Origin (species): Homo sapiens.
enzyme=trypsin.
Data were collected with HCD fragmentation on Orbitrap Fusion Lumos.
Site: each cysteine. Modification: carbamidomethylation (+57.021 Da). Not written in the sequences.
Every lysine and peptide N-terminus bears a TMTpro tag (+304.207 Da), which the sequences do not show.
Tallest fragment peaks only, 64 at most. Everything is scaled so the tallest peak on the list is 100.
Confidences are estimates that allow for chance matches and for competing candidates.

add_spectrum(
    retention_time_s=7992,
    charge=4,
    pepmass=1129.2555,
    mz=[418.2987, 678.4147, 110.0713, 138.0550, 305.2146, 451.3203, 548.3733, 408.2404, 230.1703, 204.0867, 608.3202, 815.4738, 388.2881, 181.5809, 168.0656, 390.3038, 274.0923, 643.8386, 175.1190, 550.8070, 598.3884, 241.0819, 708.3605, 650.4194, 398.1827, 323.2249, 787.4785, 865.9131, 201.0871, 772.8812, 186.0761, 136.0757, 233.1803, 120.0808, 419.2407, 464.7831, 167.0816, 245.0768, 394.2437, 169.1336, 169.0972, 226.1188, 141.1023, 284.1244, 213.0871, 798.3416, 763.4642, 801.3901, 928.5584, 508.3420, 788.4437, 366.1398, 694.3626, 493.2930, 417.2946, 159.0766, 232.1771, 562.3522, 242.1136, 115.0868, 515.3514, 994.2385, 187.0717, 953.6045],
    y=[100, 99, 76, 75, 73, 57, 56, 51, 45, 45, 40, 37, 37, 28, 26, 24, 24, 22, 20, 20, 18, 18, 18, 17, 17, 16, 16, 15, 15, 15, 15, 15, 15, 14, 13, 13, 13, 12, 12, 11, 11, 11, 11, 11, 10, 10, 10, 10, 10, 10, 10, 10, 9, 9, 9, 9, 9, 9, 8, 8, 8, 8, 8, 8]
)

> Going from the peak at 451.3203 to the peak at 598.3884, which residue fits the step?
The observed gap, 147.0681, agrees with the residue mass of phenylalanine (F), 147.0684.

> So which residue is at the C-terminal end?
K, that is, lysine.

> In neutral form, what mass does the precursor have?
Take the m/z, subtract 1.00728, multiply what remains by 4, and you get 4512.993 Da.

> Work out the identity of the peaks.
mz,ion
418.2987,b1
678.4147,b3
110.0713,immonium H
305.2146,cleaved tag
451.3203,y1
408.2404,b4++
608.3202,b8++
815.4738,b4
390.3038,a1
643.8386,b9++
550.8070,b7++
598.3884,y2
708.3605,b10++
650.4194,a3
398.1827,int. PYH
787.4785,a4
865.9131,b13++
201.0871,int. AE
772.8812,b11++
136.0757,immonium Y
120.0808,immonium F
464.7831,b5++
245.0768,int. DE
801.3901,b12++
928.5584,b5
493.2930,b6++
159.0766,int. DA-CO
515.3514,b2
187.0717,int. DA

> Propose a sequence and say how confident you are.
{"LPYHLGDDAEEGEVS[Phospho]DEDS[Phospho]ADEIEDECKFK": "confident, 99%"}

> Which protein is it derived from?
1-phosphatidylinositol 4,5-bisphosphate phosphodiesterase eta-1 (PLCH1, Q4KWH8), residues 446 to 475.